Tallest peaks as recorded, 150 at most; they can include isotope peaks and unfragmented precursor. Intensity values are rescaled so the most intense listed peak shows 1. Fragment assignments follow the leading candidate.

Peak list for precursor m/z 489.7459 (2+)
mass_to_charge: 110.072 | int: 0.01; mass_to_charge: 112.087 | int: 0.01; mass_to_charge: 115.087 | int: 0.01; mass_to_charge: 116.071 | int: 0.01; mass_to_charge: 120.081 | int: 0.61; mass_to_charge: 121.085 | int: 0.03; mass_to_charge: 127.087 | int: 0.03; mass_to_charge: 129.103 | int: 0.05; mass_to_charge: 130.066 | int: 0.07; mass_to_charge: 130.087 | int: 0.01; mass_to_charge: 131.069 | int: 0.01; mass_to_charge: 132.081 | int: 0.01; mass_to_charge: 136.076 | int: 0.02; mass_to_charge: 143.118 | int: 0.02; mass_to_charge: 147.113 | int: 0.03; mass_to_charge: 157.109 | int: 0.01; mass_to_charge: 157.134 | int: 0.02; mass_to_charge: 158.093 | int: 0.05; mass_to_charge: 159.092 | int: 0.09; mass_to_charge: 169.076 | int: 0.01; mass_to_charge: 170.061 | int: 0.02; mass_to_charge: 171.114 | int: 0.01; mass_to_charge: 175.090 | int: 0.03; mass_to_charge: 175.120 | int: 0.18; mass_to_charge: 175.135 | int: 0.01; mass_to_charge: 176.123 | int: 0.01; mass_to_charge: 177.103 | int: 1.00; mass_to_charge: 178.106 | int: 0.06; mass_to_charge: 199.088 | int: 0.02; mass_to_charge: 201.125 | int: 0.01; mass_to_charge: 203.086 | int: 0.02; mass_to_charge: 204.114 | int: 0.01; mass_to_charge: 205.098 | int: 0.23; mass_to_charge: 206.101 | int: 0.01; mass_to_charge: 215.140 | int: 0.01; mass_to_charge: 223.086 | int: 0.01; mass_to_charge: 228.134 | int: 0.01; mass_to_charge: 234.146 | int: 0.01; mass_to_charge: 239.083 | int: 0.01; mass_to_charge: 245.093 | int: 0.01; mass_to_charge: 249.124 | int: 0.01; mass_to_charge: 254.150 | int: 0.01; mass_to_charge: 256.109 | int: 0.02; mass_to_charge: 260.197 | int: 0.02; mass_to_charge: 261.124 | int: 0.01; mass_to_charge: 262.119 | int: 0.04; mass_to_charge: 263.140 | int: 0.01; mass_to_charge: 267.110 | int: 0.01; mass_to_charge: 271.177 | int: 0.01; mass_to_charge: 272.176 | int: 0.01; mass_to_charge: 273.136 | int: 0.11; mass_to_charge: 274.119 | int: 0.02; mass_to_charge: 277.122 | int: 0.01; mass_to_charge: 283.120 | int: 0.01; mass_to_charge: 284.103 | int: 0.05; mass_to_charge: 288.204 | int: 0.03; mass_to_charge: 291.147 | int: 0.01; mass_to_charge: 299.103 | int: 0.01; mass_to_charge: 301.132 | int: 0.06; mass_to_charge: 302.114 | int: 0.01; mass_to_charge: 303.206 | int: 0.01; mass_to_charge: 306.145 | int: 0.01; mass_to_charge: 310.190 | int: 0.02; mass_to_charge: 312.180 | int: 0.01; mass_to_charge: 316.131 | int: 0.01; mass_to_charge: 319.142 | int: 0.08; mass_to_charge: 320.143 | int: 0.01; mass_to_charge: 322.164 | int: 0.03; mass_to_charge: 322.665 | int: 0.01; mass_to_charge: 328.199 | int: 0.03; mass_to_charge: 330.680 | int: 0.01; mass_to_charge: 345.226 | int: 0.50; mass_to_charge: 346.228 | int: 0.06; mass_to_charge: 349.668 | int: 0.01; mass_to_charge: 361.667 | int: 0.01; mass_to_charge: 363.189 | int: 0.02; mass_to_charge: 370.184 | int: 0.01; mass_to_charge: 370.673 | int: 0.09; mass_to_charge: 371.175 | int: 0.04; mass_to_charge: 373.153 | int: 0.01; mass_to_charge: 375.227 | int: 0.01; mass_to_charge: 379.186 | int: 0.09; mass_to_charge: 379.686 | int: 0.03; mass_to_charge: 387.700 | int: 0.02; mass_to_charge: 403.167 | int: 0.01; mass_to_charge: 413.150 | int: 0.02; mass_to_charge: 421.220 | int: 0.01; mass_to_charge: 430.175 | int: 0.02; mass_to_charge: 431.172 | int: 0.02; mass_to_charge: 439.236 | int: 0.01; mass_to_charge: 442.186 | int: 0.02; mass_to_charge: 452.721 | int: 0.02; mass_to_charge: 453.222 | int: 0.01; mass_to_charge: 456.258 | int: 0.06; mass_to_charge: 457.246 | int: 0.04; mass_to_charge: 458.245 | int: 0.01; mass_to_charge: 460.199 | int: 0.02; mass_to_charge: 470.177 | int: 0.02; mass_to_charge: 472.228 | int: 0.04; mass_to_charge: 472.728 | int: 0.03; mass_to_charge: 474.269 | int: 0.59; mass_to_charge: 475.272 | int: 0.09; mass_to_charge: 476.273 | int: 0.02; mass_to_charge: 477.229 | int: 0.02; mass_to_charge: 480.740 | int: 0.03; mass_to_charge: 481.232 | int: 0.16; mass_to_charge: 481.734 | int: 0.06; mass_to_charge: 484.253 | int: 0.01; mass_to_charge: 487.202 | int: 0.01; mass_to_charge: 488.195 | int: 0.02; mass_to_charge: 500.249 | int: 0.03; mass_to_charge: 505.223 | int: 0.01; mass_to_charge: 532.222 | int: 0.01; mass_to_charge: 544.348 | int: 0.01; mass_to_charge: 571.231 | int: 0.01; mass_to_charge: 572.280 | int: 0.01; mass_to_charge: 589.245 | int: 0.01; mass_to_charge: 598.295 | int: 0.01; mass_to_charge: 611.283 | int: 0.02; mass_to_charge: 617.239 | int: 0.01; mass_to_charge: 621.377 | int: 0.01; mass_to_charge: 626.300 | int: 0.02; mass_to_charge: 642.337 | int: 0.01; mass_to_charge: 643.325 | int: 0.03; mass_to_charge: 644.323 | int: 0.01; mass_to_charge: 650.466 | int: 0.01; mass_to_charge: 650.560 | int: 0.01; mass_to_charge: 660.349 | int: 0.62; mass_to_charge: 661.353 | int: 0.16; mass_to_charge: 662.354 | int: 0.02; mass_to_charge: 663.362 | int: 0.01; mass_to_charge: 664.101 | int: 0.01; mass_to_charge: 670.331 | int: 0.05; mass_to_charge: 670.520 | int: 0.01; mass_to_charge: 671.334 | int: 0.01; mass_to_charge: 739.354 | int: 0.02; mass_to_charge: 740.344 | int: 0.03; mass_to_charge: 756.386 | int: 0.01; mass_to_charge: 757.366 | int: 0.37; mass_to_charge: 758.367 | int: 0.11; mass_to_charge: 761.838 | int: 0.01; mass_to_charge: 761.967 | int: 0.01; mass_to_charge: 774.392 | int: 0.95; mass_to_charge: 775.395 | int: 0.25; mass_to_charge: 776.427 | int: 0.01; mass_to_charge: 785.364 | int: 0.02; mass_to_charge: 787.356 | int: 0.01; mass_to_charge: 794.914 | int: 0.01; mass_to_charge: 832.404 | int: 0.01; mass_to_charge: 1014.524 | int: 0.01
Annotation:
ion	m/z
y1 +R	175.120
y2 +L	288.204
y3 +G	345.226
y4 +E	474.269
y5 +W	660.349
y5++	330.680
y6 +N	774.392
y6++	387.700
b2 +GF	205.098
b3 +N	319.142
b4 +W	505.223
y1-H2O	157.109
y1-NH3	158.093
y2-NH3	271.177
y3-NH3	328.199
y4-H2O	456.258
y4-NH3	457.246
y5-H2O	642.337
y5-NH3	643.325
y5-NH3++	322.164
y6-H2O	756.386
y6-NH3	757.366
y6-NH3++	379.186
y7-NH3++	452.721
b3-H2O	301.132
b3-NH3	302.114
b5-NH3	617.239
a2	177.103
a3	291.147
a4	477.229
precursor-H2O++	480.740
precursor-NH3++	481.232
internal GL-CO	143.118
internal GL	171.114
internal FN	262.119
internal WE	316.131
internal WEG	373.153
internal NWE	430.175
imm. R-NH3	112.087
imm. F	120.081
imm. W	159.092
imm. F M+1	121.085
y1 M+1	176.123
a2 M+1	178.106
b2 M+1	206.101
b3 M+1	320.143
y5-NH3++ M+1	322.665
y3 M+1	346.228
y6-NH3++ M+1	379.686
y7-NH3++ M+1	453.222
y4-NH3 M+1	458.245
y4 M+1	475.272
y4 M+2	476.273
precursor-NH3++ M+1	481.734
y5-NH3 M+1	644.323
y5 M+1	661.353
y5 M+2	662.354
y5 M+3	663.362
y6-NH3 M+1	758.367
y6 M+1	775.395
Call: GFNWEGLR (confidence 0.99)
Modified residues: none; Calculated mass: 977.4719 Da; Error: +5.4 ppm; Bond coverage: 6 of 7; Protein: cGMP-dependent protein kinase 1 (PRKG1, Q13976); Observed mass: 977.477 Da; Residues whose order the peaks leave open: G1-F2

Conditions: Sampled organism(s): Homo sapiens. Fragmentation by HCD.